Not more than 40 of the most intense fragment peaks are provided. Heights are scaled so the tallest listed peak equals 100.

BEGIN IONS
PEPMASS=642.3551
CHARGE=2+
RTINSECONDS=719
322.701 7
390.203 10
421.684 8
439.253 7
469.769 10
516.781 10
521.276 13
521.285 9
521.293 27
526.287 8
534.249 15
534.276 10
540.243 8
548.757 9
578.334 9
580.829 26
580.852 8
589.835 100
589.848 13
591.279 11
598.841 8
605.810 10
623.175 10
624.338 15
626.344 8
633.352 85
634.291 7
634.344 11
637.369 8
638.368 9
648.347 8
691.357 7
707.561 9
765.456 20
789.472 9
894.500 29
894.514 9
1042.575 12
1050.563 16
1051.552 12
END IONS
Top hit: ELFEKQKFKS (prob. 0.99)
Theoretical neutral mass: 1282.6921 Da
Error: +2.7 ppm
Taxon: Mus musculus
Order taken from the database: E1-L2, Q6-F8
Marked peaks: 390.203 b3; 516.781 b8-H2O²⁺; 521.293 y8²⁺; 580.829 b9-H2O²⁺; 589.835 b9²⁺; 633.352 parent-H2O²⁺; 637.369 y5; 765.456 y6; 894.500 y7; 1050.563 b8

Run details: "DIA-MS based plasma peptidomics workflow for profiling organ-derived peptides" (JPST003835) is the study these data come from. Material from Mus musculus was analysed. Sample conditions: material: liver; extract: endogenous peptide extract. The spectra come from peptides that were not subjected to protease digestion. The instrument in this experiment was timsTOF HT.